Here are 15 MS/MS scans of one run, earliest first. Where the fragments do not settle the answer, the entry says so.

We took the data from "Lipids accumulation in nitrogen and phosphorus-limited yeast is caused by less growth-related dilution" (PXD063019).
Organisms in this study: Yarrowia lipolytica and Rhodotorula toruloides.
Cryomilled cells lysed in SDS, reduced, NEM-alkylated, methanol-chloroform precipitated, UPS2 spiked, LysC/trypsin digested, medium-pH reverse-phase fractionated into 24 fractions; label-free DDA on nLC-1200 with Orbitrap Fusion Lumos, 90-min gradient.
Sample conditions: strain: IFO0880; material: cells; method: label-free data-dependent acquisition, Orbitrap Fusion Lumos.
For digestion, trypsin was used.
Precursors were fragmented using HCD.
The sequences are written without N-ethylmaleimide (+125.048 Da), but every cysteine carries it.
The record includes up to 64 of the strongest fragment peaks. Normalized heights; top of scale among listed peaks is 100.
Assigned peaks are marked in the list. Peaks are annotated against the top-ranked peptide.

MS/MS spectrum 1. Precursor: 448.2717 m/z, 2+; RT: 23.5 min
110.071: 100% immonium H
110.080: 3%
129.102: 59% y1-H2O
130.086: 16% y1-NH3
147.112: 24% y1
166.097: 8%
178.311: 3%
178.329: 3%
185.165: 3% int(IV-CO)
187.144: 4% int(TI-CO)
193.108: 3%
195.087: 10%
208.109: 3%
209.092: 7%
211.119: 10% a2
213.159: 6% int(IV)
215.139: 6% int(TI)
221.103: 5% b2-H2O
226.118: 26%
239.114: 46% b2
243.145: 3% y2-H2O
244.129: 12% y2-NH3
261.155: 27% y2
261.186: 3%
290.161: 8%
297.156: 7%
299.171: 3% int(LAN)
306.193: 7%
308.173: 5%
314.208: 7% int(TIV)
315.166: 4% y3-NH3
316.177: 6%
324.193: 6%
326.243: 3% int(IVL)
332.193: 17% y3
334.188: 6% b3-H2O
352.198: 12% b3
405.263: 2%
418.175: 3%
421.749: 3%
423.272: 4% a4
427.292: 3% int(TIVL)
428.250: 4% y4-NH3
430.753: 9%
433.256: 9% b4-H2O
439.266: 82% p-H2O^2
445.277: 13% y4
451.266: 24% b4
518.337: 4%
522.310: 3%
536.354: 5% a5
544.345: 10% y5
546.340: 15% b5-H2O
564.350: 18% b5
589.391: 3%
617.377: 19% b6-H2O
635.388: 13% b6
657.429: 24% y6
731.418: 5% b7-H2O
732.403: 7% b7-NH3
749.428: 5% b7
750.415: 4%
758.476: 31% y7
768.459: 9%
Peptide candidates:
1) HTIVLANK (firm, 99%)
Mods: none
Chemical formula: C40H70N12O11
Bond coverage: 7 of 7
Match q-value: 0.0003
Precursor neutral mass: 894.529 Da
Order taken from the database: none

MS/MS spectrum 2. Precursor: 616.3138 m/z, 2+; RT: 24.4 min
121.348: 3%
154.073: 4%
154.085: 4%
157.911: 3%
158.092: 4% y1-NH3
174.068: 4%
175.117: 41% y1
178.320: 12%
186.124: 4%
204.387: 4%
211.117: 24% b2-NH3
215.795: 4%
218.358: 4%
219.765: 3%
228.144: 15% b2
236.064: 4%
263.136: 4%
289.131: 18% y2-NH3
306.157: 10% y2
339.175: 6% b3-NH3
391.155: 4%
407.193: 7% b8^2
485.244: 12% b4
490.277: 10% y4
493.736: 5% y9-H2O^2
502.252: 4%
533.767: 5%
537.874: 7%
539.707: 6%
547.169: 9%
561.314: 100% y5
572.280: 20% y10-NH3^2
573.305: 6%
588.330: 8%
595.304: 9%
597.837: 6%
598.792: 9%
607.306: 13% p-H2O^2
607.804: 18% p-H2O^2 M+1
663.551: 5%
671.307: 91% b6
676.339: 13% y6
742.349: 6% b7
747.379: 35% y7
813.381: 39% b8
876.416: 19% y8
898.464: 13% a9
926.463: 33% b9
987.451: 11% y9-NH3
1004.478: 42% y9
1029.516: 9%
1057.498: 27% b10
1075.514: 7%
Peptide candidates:
1) ARQEADAAIMR (firm, 99%)
Mods: none
Chemical formula: C49H86N18O17S
Bond coverage: 9 of 10
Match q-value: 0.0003
Precursor neutral mass: 1230.613 Da
Order taken from the database: A1-R2

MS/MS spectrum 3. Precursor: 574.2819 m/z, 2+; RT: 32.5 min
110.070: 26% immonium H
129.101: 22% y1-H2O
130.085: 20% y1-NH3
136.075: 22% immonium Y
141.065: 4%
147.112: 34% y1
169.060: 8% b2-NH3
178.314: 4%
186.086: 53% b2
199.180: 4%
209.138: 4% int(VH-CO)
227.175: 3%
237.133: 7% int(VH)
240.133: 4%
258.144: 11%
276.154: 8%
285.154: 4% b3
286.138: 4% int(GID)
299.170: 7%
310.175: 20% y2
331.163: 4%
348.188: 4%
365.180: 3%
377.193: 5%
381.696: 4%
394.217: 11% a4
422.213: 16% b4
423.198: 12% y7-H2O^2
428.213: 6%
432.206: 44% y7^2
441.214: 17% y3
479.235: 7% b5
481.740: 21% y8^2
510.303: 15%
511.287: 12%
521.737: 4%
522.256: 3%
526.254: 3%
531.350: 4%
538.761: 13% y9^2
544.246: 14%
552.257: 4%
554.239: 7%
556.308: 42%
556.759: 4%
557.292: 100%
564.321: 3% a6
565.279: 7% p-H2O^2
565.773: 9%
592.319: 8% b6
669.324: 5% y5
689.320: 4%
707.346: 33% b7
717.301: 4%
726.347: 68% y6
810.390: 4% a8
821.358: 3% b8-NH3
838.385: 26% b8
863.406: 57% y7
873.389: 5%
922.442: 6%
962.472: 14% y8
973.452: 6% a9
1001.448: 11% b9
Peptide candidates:
1) ANVHGIDMYK (firm, 99%)
Mods: none
Chemical formula: C50H78N14O15S
Bond coverage: 9 of 9
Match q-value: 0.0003
Precursor neutral mass: 1146.549 Da
Order taken from the database: none

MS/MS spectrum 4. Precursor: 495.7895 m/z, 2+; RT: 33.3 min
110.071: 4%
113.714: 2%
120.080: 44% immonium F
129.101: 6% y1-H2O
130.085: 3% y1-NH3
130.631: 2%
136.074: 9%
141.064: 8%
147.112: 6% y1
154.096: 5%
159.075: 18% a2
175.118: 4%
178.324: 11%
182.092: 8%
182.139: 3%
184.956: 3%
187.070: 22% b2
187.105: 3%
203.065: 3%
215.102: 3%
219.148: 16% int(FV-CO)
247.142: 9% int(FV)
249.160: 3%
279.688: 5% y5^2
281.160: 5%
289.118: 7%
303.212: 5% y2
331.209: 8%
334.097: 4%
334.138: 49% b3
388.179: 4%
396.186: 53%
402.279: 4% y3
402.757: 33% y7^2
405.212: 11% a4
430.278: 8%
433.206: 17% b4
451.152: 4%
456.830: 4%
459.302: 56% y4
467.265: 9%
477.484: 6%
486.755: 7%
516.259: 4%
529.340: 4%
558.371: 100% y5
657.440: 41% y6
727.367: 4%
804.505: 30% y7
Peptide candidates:
1) GEFVVGVRK (firm, 99%)
Mods: none
Chemical formula: C45H75N13O12
Bond coverage: 7 of 8
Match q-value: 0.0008
Precursor neutral mass: 989.564 Da
Order taken from the database: G1-E2

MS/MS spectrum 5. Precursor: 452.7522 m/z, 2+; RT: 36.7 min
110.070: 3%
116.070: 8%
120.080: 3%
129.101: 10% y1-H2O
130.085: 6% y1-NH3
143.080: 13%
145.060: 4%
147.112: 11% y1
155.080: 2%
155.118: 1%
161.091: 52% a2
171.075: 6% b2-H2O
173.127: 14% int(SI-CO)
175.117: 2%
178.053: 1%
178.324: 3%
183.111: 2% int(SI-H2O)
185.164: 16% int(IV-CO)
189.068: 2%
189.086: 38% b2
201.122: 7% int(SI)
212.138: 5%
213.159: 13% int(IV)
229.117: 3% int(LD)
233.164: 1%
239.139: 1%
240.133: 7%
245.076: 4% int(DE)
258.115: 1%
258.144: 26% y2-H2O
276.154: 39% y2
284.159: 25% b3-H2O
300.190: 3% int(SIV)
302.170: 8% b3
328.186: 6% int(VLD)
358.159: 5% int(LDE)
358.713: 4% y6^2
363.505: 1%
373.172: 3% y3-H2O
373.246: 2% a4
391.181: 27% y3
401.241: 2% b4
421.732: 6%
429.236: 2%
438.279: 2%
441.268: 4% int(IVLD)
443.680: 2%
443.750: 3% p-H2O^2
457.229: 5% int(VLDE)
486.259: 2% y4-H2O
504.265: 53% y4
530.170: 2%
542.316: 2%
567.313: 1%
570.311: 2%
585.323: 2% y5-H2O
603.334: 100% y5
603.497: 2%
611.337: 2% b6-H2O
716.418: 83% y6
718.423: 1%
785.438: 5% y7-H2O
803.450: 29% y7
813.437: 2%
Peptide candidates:
1) TSIVLDEK (firm, 99%)
Mods: none
Chemical formula: C39H69N9O15
Bond coverage: 7 of 7
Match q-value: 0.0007
Precursor neutral mass: 903.490 Da
Order taken from the database: none

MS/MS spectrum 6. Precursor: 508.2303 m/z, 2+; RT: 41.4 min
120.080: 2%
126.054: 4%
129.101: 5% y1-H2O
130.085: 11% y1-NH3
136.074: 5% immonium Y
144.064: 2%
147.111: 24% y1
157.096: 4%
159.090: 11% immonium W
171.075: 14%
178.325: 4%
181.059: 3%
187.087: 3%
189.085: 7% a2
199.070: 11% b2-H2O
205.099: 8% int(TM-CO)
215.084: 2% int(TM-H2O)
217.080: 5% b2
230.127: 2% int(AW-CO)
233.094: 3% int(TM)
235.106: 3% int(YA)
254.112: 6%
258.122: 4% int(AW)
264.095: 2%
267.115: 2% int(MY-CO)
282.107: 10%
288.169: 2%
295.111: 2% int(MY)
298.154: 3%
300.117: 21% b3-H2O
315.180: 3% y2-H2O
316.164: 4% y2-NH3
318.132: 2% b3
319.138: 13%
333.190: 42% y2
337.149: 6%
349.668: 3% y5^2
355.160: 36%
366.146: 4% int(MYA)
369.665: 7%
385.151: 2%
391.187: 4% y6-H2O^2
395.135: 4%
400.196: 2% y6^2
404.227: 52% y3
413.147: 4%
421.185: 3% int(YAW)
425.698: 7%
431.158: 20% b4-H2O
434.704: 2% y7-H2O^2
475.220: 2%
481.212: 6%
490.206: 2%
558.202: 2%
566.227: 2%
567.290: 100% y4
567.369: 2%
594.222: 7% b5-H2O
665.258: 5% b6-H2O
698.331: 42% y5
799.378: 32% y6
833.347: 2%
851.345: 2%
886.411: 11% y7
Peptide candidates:
1) ESTMYAWK (firm, 99%)
Mods: none
Chemical formula: C46H66N10O14S
Bond coverage: 7 of 7
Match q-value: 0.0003
Precursor neutral mass: 1014.446 Da
Order taken from the database: none

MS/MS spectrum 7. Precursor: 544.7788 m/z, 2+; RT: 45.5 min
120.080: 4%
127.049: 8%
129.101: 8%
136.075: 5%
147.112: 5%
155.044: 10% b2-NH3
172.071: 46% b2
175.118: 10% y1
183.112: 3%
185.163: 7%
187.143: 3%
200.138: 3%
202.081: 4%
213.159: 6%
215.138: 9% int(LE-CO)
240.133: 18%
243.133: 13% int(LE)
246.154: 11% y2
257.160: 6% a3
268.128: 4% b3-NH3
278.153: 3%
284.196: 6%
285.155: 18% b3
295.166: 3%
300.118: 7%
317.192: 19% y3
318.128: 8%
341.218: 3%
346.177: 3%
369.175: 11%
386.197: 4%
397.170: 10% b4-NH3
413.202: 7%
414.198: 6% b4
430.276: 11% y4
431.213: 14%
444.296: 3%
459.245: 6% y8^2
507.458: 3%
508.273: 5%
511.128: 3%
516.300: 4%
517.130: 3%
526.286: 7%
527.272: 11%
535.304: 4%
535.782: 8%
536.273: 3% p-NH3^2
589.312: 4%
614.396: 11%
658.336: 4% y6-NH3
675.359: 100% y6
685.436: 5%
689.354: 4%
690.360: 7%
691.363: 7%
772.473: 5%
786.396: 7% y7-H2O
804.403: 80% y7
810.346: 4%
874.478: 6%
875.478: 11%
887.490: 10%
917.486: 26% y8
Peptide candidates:
1) GNLEMNLAAR (tentative, 50%)
2) GNIEMNLAAR (tentative, 50%)
Precursor neutral mass: 1087.543 Da

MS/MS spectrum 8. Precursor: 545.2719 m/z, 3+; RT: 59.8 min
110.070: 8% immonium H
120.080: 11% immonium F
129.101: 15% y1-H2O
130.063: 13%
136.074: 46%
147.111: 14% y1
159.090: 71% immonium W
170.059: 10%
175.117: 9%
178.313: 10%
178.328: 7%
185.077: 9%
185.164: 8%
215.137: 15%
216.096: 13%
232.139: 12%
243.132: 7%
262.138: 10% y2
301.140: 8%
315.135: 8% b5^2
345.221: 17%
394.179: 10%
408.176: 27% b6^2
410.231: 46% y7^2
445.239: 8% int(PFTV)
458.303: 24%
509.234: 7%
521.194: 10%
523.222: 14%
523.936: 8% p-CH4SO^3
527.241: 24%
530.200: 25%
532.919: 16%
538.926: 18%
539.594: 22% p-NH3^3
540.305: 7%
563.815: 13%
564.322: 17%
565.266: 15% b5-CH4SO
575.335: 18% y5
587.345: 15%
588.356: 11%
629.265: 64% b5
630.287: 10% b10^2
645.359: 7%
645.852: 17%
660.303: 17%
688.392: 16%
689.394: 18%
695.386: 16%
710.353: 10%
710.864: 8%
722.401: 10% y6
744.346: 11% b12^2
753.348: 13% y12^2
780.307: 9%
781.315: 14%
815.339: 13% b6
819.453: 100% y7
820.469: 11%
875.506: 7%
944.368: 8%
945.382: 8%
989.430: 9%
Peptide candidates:
1) KDM[+15.9949]THWPFTVIDK (firm, 99%)
Mods: oxidation on M3
Chemical formula: C75H112N18O21S
Bond coverage: 8 of 12
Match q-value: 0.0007
Precursor neutral mass: 1632.794 Da
Order taken from the database: D2-H5, T9-V10
Probable second peptide in the scan: EDRDYTYTELLGR (3+), giving y1 175.117, y2 232.139, y3 345.221, y4 458.303, y5 587.345, y6 688.392, b6 780.307

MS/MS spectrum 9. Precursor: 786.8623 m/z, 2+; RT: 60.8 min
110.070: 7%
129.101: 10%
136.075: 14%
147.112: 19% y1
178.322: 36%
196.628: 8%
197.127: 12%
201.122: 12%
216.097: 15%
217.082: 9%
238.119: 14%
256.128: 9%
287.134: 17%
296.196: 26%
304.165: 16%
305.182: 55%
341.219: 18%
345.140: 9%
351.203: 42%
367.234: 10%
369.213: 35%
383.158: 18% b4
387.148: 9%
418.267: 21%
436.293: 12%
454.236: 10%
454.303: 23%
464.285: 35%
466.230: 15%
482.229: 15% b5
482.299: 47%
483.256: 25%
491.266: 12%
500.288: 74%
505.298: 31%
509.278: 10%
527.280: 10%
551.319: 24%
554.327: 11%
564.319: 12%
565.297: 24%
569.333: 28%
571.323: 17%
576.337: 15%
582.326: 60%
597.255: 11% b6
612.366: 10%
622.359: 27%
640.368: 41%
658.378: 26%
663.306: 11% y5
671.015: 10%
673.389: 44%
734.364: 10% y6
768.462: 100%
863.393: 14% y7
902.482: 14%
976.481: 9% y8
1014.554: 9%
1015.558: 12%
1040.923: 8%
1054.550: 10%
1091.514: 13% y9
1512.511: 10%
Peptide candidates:
1) [-17.0265]-QVGDVDLEAQEMQK (good, 90%)
Mods: cyclisation to pyroglutamate on the N-terminus
Chemical formula: C65H105N17O26S
Bond coverage: 7 of 13
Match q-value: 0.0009
Precursor neutral mass: 1571.710 Da
Order taken from the database: Q1-D4, Q10-Q13

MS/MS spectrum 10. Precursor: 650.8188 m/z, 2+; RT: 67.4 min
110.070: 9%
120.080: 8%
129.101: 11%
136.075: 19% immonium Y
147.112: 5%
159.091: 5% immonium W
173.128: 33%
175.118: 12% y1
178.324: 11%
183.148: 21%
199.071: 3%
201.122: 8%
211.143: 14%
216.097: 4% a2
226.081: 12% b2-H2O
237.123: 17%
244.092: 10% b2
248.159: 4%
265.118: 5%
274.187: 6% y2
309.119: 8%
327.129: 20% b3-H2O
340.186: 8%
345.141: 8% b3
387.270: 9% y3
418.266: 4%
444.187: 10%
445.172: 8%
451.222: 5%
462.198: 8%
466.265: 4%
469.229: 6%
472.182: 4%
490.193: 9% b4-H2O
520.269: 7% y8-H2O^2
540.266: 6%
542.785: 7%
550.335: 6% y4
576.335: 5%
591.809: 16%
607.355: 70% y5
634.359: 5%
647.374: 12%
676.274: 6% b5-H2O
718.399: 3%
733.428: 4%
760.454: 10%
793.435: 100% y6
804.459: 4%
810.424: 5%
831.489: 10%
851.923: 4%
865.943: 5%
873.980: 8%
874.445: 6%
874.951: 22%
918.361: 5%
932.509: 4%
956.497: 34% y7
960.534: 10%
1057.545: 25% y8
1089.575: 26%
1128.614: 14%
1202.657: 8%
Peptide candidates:
1) ENTYWGYLVR (firm, 99%)
Mods: none
Chemical formula: C61H85N15O17
Bond coverage: 8 of 9
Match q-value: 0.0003
Precursor neutral mass: 1299.623 Da
Order taken from the database: E1-N2
Probable second peptide in the scan: TYHAEDGSGVGAAVIAAMTK (3+), giving y1 147.112, y2 248.159, b2 265.118, y6 634.359, y7 733.428, y8 804.459, b9 918.361

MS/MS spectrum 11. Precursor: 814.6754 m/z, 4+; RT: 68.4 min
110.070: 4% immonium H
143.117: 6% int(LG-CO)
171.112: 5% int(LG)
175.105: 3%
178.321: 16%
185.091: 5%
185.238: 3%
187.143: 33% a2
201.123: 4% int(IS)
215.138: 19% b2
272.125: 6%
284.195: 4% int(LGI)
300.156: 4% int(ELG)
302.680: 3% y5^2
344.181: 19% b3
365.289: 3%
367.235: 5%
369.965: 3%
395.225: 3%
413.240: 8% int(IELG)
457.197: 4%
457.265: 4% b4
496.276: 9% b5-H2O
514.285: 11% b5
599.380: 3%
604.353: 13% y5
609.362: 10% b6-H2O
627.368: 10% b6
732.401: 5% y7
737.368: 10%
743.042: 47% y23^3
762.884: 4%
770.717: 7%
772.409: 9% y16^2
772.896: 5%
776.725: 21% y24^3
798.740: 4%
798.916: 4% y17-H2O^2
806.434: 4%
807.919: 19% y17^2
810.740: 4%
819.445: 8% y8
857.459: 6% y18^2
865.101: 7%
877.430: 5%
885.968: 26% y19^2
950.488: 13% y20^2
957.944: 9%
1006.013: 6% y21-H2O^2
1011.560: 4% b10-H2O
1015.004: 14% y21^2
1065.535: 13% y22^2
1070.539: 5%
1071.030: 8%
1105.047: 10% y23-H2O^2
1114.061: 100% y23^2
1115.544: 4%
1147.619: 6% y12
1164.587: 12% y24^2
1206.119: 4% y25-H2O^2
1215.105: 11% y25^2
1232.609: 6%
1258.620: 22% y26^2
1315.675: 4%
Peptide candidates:
1) TIELGIISTTPTEEGVATTGHGTGLSGAPGFRK (firm, 99%)
Mods: none
Chemical formula: C141H231N39O49
Bond coverage: 20 of 32
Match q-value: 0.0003
Precursor neutral mass: 3254.672 Da
Order taken from the database: T1-I2, T18-H21, G22-L25, G27-A28, P29-K33

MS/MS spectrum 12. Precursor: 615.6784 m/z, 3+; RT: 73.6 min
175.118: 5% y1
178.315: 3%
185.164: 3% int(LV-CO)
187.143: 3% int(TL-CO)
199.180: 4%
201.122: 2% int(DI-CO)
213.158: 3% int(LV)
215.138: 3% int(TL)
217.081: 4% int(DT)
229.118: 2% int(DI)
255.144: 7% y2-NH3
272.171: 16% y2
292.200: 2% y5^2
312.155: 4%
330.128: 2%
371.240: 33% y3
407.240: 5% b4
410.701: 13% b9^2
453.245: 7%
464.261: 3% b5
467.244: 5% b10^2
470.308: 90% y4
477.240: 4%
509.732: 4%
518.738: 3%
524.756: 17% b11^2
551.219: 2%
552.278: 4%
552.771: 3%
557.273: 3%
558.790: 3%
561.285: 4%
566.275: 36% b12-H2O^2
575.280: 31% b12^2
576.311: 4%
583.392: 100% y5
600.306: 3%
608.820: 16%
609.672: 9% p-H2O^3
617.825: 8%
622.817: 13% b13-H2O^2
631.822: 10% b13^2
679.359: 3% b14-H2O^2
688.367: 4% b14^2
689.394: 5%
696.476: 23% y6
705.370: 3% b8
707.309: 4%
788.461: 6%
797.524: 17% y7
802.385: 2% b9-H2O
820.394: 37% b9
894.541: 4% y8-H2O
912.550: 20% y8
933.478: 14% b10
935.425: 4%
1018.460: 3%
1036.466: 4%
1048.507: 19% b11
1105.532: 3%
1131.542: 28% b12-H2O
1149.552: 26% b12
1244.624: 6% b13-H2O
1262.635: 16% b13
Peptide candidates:
1) LGVHGPGSDIDTLLVVPR (firm, 99%)
Mods: none
Chemical formula: C82H137N23O25
Bond coverage: 12 of 17
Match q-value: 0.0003
Precursor neutral mass: 1844.013 Da
Order taken from the database: L1-H4, P6-S8

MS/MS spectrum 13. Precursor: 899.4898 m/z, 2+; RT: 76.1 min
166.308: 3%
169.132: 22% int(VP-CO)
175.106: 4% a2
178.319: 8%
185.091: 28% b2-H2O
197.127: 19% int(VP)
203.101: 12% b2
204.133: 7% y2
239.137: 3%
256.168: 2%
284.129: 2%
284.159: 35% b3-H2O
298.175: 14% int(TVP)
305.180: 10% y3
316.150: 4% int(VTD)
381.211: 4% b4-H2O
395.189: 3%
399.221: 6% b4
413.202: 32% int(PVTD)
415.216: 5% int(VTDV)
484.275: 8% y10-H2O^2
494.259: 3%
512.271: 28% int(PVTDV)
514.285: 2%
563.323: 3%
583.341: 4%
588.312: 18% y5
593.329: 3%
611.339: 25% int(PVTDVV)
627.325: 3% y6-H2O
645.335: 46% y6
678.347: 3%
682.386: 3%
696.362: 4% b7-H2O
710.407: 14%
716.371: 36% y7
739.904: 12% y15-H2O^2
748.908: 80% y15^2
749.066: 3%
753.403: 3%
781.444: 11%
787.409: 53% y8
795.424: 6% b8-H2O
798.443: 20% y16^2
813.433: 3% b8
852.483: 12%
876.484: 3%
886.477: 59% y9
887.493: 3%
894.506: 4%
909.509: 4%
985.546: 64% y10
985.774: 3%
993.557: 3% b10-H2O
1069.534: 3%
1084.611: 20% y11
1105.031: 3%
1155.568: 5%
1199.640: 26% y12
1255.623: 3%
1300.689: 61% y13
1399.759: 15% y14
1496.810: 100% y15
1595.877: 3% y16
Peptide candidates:
1) TTVPVTDVVVAAGPWTGK (firm, 99%)
Mods: none
Chemical formula: C82H132N20O25
Bond coverage: 14 of 17
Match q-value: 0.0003
Precursor neutral mass: 1796.965 Da
Order taken from the database: P14-W15, G17-K18

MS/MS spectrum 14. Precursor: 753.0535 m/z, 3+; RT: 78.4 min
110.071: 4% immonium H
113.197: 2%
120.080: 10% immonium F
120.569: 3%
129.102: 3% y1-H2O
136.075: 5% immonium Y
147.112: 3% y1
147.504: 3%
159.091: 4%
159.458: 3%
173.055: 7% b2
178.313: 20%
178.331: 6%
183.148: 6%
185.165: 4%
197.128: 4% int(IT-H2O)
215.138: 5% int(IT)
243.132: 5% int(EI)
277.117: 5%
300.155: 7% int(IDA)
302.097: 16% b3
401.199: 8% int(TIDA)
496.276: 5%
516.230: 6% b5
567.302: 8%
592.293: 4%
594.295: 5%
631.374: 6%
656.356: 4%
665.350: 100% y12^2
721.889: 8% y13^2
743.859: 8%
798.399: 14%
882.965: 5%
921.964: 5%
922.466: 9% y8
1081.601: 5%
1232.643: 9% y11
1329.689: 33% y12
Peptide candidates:
1) GDEITIDALPPNVYVFHAGTK (good, 90%)
Mods: none
Chemical formula: C103H157N25O32
Bond coverage: 8 of 20
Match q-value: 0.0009
Precursor neutral mass: 2256.139 Da
Order taken from the database: G1-D2, I4-T5, I6-A8, P11-V13, Y14-T20

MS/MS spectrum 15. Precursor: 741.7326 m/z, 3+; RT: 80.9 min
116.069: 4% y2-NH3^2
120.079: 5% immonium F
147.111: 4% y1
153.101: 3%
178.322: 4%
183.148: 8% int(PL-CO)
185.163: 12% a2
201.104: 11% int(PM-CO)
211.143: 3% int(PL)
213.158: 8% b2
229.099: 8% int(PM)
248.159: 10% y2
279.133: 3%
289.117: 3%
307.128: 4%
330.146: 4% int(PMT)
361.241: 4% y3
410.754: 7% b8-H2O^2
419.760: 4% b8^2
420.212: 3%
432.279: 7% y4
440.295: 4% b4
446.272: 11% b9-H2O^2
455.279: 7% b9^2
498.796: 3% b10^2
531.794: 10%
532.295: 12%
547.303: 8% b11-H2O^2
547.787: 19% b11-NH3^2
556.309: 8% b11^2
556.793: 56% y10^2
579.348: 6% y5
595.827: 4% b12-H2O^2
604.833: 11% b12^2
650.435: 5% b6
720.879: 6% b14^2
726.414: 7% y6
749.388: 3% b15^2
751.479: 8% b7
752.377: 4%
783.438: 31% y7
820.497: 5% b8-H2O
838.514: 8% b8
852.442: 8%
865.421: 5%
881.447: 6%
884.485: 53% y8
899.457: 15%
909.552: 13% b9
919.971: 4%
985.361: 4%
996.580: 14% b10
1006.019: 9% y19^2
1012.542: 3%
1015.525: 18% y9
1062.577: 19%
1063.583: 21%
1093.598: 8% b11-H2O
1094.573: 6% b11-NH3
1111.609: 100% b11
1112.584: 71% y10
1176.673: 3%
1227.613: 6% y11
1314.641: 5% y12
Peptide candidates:
1) VLARPLTSASDPMTGFFAITK (firm, 99%)
Mods: none
Chemical formula: C101H163N25O29S
Bond coverage: 17 of 20
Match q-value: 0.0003
Precursor neutral mass: 2222.176 Da
Order taken from the database: V1-L2, A3-R4, P5-L6